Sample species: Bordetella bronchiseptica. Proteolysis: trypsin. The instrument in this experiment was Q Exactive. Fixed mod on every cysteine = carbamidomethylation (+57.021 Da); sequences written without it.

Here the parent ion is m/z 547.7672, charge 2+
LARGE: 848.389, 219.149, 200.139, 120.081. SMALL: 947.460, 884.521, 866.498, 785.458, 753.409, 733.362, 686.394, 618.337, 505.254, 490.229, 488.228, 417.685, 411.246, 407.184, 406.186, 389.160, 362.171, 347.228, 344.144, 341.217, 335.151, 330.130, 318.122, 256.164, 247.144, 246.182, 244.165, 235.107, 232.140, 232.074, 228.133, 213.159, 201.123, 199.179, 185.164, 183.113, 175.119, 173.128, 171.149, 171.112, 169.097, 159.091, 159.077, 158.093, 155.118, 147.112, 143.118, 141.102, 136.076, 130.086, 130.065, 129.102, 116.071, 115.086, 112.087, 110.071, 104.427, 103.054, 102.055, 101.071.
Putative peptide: FVDDLVACR
Estimated confidence: near certain, 99%
Other candidates: none close
Modifications: only the fixed ones
Precursor error: -2.5 ppm
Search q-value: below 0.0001
Source protein: DNA-directed RNA polymerase subunit beta (rpoB, Q7WRD9)
Residues: 635-643
Species: Bordetella bronchiseptica
Precursor neutral mass: 1093.520 Da
Annotation: 120.081 [imm F], 219.149 [a2], 848.389 [y7], 175.119 [y1], 618.337 [y5], 505.254 [y4], 213.159 [LV internal], 733.362 [y6], 406.186 [y3], 143.118 [VA-CO internal], 185.164 [LV-CO internal], 318.122 [y2-NH3], 247.144 [b2], 344.144 [DDL internal], 171.112 [VA internal], 947.460 [y8], 112.087 [imm R-NH3], 158.093 [y1-NH3], 389.160 [y3-NH3], 362.171 [b3], 232.074 [AC internal], 330.130 [VDD internal], 335.151 [y2], 488.228 [y4-NH3]
Probably co-isolated: NLIAAYTTVK, charge 2, m/z 547.31; its peaks: 147.112 [y1], 228.133 [b2], 246.182 [y2], 341.217 [b3], 347.228 [y3], 753.409 [y7], 866.498 [y8]